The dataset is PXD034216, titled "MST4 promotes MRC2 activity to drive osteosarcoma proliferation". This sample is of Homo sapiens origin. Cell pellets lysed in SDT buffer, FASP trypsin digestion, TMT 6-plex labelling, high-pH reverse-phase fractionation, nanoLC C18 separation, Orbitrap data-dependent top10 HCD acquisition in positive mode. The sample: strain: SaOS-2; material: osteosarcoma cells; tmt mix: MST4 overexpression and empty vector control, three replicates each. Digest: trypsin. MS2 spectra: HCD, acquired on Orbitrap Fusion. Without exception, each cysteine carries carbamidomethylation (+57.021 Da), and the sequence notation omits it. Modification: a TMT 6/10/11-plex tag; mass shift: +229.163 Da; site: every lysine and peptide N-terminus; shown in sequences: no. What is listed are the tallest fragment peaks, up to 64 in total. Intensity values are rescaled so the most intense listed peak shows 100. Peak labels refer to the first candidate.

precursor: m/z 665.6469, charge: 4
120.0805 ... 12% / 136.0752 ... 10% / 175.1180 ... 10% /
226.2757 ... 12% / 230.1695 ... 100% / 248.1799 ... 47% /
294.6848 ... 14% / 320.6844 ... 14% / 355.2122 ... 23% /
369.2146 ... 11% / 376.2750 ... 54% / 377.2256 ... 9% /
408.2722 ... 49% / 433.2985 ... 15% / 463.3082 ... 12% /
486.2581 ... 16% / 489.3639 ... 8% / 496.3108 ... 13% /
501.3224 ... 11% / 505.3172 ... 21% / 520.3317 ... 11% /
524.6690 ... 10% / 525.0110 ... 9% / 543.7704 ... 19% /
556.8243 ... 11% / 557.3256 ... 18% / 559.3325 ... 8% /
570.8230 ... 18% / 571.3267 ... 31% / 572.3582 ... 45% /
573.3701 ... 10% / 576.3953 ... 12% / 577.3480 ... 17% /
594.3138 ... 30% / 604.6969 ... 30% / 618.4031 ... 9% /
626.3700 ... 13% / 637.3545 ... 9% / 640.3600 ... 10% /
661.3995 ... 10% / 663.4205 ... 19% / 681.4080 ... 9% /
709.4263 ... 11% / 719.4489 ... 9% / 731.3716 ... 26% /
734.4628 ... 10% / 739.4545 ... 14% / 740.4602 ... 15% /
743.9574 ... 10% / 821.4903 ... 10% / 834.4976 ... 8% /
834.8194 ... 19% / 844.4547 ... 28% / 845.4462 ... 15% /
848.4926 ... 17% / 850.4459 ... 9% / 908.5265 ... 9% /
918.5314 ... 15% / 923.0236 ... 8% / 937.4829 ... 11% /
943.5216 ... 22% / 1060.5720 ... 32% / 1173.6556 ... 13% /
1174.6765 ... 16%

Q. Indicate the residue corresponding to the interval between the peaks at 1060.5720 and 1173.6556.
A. A difference of 113.0836 is observed; it matches leucine or isoleucine (L/I), residue mass 113.0841.

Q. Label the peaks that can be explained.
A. 376.2750 [y1] | 505.3172 [y2] | 618.4031 [y3] | 719.4489 [y4] | 848.4926 [y5] | 1060.5720 [y7] | 1173.6556 [y8] | 923.0236 [y12^2+] | 408.2722 [b3^2+] | 743.9574 [b7^2+] | 496.3108 [b7^3+] | 604.6969 [b10^3+] | 556.8243 [b6-NH3^2+] | 230.1695 [tag ion]

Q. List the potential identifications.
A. KIDQEGKIPDETLEK, 99%

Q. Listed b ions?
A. b3, b7 and b10.

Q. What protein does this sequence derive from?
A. Complex I assembly factor ACAD9, mitochondrial (ACAD9, Q9H845), residues 86 to 100.